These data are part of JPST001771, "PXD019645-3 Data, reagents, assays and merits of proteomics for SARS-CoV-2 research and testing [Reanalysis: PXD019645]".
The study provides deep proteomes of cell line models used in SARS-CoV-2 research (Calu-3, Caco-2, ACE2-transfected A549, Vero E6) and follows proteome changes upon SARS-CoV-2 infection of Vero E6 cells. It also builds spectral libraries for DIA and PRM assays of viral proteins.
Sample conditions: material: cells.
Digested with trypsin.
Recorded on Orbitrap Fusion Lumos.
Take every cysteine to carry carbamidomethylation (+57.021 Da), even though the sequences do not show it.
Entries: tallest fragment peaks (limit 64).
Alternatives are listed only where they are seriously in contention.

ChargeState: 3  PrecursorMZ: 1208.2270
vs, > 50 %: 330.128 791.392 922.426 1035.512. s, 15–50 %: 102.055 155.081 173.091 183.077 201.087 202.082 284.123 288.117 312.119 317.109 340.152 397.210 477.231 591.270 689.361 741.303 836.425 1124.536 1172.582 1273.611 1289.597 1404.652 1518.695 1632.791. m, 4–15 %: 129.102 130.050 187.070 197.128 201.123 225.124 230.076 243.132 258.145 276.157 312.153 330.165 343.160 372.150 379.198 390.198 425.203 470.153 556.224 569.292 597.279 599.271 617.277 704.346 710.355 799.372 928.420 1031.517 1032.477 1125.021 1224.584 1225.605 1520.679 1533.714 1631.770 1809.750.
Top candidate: EAEIDNSSTVESLGETTDILNMTHIMSLNSNEK
Confidence: very strong, 99%
Next best: none close
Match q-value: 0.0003
Residues whose order the peaks leave open: E1-A2, I4-E11, S12-L13, G14-E15, T16-I19, E32-K33
Fragment ions:
ion	m/z
a1	102.055
y1-18	129.102
a2	173.091
b2-18	183.077
int GE	187.070
b2	201.087
int TV	201.123
int NS	202.082
int EI-18	225.124
int DN	230.076
int EI	243.132
y2-18	258.145
y2	276.157
int GET	288.117
b3-18	312.119
int TVE-18	312.153
int DNS	317.109
b3	330.128
int TVE	330.165
int IDN	343.160
y3	390.198
b4-18	425.203
y4	477.231
y5	591.270
y6	704.346
b7-18	741.303
y7	791.392
y8	922.426
y18^2+	1031.517
y9	1035.512
y20^2+	1124.536
y10	1172.582
y22^2+	1224.584
y11	1273.611
y12	1404.652
y13	1518.695
y14	1631.770